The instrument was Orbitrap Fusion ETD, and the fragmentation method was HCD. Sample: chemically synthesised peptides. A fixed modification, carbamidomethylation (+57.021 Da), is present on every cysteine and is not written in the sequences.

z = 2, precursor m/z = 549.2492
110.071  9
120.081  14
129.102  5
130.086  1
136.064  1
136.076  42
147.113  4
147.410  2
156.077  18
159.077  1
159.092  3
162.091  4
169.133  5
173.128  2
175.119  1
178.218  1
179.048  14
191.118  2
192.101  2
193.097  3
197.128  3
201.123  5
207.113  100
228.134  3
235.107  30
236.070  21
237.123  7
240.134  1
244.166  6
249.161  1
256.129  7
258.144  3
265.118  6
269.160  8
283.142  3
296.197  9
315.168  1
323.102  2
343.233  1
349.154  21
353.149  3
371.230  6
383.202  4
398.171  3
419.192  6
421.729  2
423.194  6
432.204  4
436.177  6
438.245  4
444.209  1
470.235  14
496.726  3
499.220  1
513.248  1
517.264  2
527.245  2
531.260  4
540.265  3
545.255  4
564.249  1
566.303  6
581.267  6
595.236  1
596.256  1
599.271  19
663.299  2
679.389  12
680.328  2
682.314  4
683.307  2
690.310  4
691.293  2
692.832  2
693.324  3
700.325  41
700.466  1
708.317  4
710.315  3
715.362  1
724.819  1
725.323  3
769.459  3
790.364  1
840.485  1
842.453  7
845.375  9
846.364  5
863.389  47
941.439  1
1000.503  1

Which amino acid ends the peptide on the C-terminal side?
It is histidine (H).

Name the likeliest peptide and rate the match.
SFYTESNLH 0.99

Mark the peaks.
y1	156.08
y2	269.16
y3	383.20
y4	470.24
y5	599.27
y6	700.33
y7	863.39
b2	235.11
b3	398.17
b4	499.22
y5-H2O	581.27
y6-H2O	682.31
y7-H2O	845.38
y7-NH3	846.36
y7-H2O^2	423.19
y8-H2O^2	496.73
a2	207.11
internal NL	228.13
internal YT-CO	237.12
internal YT	265.12
internal SNL	315.17
internal ESNL	444.21
immonium H	110.07
immonium F	120.08
immonium Y	136.08
y6-H2O 13C	683.31